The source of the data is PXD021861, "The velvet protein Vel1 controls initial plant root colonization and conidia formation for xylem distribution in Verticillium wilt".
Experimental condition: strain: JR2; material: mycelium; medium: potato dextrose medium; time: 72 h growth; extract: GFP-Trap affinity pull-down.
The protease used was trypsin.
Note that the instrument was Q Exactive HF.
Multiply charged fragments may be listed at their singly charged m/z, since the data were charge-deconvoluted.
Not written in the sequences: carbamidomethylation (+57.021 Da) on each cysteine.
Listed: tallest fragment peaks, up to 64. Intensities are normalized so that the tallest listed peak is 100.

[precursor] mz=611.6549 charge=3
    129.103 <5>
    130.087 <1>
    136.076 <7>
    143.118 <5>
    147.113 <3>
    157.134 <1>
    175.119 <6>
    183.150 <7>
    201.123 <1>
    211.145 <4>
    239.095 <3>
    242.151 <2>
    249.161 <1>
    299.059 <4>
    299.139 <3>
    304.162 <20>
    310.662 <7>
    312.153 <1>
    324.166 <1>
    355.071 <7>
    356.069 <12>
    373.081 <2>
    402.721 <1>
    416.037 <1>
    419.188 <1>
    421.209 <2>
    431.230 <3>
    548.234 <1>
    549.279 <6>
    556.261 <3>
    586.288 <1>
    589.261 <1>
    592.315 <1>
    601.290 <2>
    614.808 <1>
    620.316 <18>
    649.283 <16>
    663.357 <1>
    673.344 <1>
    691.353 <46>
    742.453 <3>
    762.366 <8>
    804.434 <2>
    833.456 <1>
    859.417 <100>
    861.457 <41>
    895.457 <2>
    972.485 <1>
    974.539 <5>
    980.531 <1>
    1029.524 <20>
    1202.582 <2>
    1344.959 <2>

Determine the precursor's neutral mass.
Take the m/z, subtract 1.00728, multiply what remains by 3, and you get 1831.943 Da.

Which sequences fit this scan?
  HVSPAGAAIGIPLTEDER | 99%

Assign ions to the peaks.
175.12 [y1+]; 183.15 [internal IP-CO]; 211.15 [internal IP]; 242.15 [internal AIG]; 304.16 [y2+]; 310.66 [b7++]; 324.17 [b3+]; 402.72 [b9++]; 419.19 [y3+]; 421.21 [y7-H2O++]; 431.23 [b10++]; 548.23 [y4+]; 549.28 [b6+]; 556.26 [internal PLTED]; 620.32 [b7+]; 649.28 [y5+]; 663.36 [a8+]; 673.34 [b8-H2O+]; 691.35 [b8+]; 762.37 [y6+]; 804.43 [b9+]; 859.42 [y7+]; 861.46 [b10+]; 974.54 [b11+]; 1029.52 [y9+]

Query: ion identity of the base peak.
mz=859.417; ion=y7+; description=the last 7 residues (PLTEDER), charge 1+

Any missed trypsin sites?
No, none.

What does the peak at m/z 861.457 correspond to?
m/z 861.457 is assigned as b10+, that is, the first 10 residues (HVSPAGAAIG), charge 1+.

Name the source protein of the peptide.
MGS-like domain-containing protein (BJF96_g4752, A0A2J8CVR0), residues 265 to 282.